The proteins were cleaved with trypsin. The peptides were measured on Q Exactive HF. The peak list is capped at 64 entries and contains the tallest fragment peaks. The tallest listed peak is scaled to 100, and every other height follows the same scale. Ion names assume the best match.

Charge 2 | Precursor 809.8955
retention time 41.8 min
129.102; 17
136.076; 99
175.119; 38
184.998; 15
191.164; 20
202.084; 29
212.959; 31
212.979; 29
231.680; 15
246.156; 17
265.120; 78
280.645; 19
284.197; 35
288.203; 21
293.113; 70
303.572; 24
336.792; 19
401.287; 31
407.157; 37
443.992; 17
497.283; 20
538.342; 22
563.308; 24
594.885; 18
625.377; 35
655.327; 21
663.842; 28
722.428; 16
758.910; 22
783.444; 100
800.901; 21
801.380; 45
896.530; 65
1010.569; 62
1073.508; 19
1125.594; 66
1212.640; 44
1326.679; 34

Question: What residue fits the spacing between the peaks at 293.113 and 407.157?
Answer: Between the peaks lies a gap of 114.044, matching asparagine (N), for which the residue mass is 114.043.

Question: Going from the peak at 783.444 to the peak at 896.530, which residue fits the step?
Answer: The spacing comes out at 113.086. That corresponds to leucine or isoleucine (L/I), residue mass 113.084.

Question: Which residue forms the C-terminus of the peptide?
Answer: R (arginine).

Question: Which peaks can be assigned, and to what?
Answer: {"imm. Y": 136.076, "y1": 175.119, "internal NS": 202.084, "a2": 265.120, "y2": 288.203, "b2": 293.113, "y3": 401.287, "b3": 407.157, "y9-NH3²⁺": 497.283, "y4": 538.342, "y10²⁺": 563.308, "y5": 625.377, "y12-NH3²⁺": 655.327, "y12²⁺": 663.842, "y7": 783.444, "prec-H2O²⁺": 800.901, "prec-NH3²⁺": 801.380, "y8": 896.530, "y9": 1010.569, "y10": 1125.594, "y11": 1212.640, "y12": 1326.679}

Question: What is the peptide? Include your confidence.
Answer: YENSN(+0.98)NLGTSHLLR (0.95)